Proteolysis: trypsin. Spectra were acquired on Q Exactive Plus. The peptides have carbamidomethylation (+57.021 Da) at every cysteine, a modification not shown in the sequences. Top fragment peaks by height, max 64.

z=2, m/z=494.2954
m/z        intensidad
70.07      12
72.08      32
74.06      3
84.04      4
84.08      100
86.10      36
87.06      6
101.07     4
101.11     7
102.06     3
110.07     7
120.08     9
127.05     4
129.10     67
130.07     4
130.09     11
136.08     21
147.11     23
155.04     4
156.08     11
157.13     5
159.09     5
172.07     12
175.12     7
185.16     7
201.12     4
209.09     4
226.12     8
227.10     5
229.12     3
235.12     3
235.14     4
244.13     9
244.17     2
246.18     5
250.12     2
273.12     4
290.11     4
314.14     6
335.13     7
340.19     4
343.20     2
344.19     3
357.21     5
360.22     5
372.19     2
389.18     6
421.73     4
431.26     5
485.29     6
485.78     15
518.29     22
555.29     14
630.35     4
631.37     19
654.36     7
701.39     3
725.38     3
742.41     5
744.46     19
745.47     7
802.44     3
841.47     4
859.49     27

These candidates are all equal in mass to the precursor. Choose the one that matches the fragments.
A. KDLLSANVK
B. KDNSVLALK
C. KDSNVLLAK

The peptide is KDLLSANVK (A). Count of matched b and y ions: 12 for A, 5 for B and 5 for C.

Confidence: almost certain, 99%
Explained peaks: {"y1": 147.11, "y2": 246.18, "y3": 360.22, "y4": 431.26, "y5": 518.29, "y6": 631.37, "y7": 744.46, "y8": 859.49, "b2": 244.13, "b3": 357.21, "b7": 742.41, "b8": 841.47, "y1-H2O": 129.10, "y1-NH3": 130.09, "y3-NH3": 343.20, "b2-H2O": 226.12, "b2-NH3": 227.10, "b3-NH3": 340.19, "b7-NH3": 725.38, "a1": 101.11, "precursor-H2O^2": 485.29, "precursor-NH3^2": 485.78, "internal LS": 201.12, "internal DL": 229.12, "internal SAN": 273.12, "internal SANV": 372.19, "imm V": 72.08, "imm K-NH3": 84.08, "imm L/I": 86.10, "imm N": 87.06}